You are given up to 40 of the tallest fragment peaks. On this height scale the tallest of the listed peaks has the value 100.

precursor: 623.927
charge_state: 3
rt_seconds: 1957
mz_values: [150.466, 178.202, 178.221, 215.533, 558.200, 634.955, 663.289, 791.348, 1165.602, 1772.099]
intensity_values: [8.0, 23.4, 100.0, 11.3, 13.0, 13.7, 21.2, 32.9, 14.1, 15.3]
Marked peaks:
| m/z | ion |
|---|---|
| 663.289 | y6 |
| 791.348 | y7 +Q |
Interpretation: STK(+114.04)C(+57.02)NDMQQSGSC(+57.02)PR (confidence 0.60)
Measured neutral mass: 1868.759 Da

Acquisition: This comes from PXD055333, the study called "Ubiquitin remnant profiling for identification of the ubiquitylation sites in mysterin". In terms of species, the sample is from Homo sapiens. Experimental condition: strain: HEK293T; material: cells; genotype: mysterin RING finger mutant (H4014N) overexpression; extract: K-ε-GG ubiquitin remnant peptide enrichment. Digestion of the proteins employed trypsin. Recorded with HCD fragmentation (instrument: Orbitrap Fusion Lumos).